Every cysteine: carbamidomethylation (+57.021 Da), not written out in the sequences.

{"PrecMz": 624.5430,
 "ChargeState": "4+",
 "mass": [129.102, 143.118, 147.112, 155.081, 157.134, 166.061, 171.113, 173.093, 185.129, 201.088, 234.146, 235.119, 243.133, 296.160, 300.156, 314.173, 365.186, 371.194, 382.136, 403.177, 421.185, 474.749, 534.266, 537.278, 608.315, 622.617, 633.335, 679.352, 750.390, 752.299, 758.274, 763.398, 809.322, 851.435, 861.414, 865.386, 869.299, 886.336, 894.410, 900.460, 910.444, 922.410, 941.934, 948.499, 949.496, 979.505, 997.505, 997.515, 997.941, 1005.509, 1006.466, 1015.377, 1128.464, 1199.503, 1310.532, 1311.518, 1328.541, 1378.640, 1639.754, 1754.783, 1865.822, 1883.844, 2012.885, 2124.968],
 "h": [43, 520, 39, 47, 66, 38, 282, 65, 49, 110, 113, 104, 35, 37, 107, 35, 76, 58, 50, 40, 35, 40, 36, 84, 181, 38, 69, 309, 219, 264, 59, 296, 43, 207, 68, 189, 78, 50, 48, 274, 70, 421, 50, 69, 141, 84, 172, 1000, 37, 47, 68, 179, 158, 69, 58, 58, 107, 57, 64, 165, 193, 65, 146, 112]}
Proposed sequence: AVEALEQDNFHEDPHADLVMSK
Estimated confidence: 99%
Chemical formula: C107H163N29O38S; Theoretical neutral mass: 2494.1435 Da; Error: -0.2 ppm; Share of listed intensity explained: 53%; Precursor neutral mass: 2494.143 Da
Fragment annotation:
147.112,y1
234.146,y2
365.186,y3
763.398,y7
900.460,y8
997.515,y9
1378.640,y12
1639.754,y14
1754.783,y15
941.934,y16++
2124.968,y18
171.113,b2
300.156,b3
371.194,b4
129.102,y1-H2O
979.505,y9-H2O
1865.822,y16-NH3
997.941,y17-NH3++
143.118,a2
157.134,internal AL-CO
173.093,internal EA-CO
185.129,internal AL
201.088,internal EA
235.119,internal PH
243.133,internal LE
296.160,internal EAL-H2O
314.173,internal EAL
382.136,internal HED
421.185,internal DPHA
534.266,internal PHADL
633.335,internal PHADLV

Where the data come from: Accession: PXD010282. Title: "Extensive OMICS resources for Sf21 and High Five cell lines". Organisms in this study: Spodoptera frugiperda and Trichoplusia ni. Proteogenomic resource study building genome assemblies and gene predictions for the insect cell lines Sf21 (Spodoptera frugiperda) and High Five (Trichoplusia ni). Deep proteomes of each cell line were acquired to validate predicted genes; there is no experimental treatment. Recorded for this sample: strain: High Five; material: cells; extract: tryptic peptides, high pH reversed-phase prefractionated; method: MaxQuant Andromeda peak list, HCD FTMS. The proteins were cleaved with trypsin. These are deconvoluted peaks, so an ion of higher charge, the precursor included, can appear at its 1+ m/z.